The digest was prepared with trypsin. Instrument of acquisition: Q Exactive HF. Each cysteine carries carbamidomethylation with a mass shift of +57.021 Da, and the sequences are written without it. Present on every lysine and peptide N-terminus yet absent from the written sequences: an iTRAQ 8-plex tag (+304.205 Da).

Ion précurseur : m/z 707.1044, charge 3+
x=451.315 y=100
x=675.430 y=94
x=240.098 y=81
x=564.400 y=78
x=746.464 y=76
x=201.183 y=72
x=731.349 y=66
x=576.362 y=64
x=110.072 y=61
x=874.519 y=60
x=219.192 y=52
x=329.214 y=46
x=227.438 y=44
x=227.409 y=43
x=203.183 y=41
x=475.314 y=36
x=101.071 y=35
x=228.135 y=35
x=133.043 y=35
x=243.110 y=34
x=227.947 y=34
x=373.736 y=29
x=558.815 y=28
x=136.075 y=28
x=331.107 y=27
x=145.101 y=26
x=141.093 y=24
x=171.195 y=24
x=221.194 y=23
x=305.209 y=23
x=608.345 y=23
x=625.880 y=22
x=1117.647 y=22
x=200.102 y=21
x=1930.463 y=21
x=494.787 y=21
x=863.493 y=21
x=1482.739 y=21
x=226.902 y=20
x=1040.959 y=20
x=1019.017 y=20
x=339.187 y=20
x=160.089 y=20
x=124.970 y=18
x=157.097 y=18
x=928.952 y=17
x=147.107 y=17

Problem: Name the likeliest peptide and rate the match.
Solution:
* GLTVAQNQVLNLIK	firm, 99%

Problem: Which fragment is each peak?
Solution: 451.315 = y1, 564.400 = y2, 475.314 = b2, 576.362 = b3, 675.430 = b4, 746.464 = b5, 874.519 = b6, 101.071 = imm. Q, 305.209 = intact tag

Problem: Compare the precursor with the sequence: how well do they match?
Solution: We calculate m/z 707.1068, so the error is -3.4 ppm.

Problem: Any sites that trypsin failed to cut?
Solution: There are none.

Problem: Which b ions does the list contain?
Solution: b2, b3, b4, b5 and b6.